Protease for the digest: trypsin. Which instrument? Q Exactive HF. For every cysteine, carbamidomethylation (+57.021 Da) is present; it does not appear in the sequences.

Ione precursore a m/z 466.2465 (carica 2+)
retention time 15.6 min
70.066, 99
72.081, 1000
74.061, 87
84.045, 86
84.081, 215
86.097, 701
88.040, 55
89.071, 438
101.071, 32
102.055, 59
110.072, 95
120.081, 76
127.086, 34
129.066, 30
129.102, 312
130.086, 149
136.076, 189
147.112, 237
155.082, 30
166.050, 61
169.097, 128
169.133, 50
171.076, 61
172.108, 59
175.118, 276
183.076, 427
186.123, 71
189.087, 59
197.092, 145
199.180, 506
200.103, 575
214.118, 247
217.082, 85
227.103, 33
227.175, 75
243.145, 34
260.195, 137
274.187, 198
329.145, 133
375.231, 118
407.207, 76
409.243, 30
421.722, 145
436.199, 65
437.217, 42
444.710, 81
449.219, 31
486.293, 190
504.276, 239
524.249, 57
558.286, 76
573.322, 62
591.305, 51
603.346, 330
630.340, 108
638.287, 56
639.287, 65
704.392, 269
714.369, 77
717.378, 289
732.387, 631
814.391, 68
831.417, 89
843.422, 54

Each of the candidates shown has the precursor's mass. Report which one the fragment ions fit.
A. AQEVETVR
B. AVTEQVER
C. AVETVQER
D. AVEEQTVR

Candidate A: AQEVETVR. b and y ion matches: 8 for A, 1 for B, 1 for C and 3 for D.

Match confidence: high
Interpreted peaks: Imm-V (72.08); Imm-T (74.06); Imm-E-H2O (84.05); Imm-Q (101.07); Imm-E (102.06); a(2) (172.11); y(1) (175.12); b(2)-NH3 (183.08); b(2) (200.10); y(2) (274.19); b(3) (329.15); y(3) (375.23); y(7)-H2O(2+) (421.72); y(4) (504.28); y(5) (603.35); y(6) (732.39); y(7)-NH3 (843.42)